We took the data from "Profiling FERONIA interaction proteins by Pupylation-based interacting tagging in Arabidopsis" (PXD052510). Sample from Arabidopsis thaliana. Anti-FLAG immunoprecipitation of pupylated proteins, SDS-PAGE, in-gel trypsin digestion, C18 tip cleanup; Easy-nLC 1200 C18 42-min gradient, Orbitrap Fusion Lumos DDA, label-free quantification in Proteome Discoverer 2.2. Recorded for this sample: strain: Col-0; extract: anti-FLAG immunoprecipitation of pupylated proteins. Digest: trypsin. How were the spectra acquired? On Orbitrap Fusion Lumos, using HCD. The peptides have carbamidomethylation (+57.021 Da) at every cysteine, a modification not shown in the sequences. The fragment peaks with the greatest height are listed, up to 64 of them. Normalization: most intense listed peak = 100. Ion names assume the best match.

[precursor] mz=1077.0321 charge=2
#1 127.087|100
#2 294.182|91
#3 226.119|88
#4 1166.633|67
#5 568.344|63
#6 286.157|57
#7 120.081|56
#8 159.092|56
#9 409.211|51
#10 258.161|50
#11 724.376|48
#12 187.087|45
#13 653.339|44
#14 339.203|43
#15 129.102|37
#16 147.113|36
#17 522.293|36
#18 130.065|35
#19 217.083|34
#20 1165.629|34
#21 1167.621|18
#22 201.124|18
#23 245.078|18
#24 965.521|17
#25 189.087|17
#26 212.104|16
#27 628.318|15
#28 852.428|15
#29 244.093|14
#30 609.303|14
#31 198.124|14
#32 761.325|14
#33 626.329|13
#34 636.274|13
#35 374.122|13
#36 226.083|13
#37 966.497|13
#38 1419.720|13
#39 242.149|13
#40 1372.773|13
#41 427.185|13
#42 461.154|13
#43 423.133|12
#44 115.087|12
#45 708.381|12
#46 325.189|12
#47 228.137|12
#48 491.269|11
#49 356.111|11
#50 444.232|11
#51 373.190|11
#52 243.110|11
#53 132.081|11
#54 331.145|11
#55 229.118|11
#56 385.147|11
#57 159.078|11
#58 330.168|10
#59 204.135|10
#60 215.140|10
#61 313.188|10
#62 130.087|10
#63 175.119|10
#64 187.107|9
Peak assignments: imm(F) at 120.081, y1-H2O at 129.102, y1-NH3 at 130.087, y1 at 147.113, imm(W) at 159.092, a2 at 258.161, b2 at 286.157, y2 at 294.182, int(LQA) at 313.188, int(EIS) at 330.168, int(QAM) at 331.145, int(EED-H2O) at 356.111, b3 at 373.190, int(EED) at 374.122, y3 at 409.211, int(LQAM) at 444.232, int(SEED) at 461.154, y4 at 522.293, y5 at 653.339, y6 at 724.376, y7 at 852.428, y8 at 965.521, y10 at 1165.629
Top hit: VWSEEDEISLLQAMIDFK
ID confidence: 99%
Not ruled out: nothing close
PTMs: none | Calculated mass: 2152.0398 Da | Precursor mass error: +4.6 ppm | Share of listed intensity explained: 45% | Backbone bonds with an ion: 11 of 17 | Stretches of unproven order: V1-W2, E4-I8, S9-L10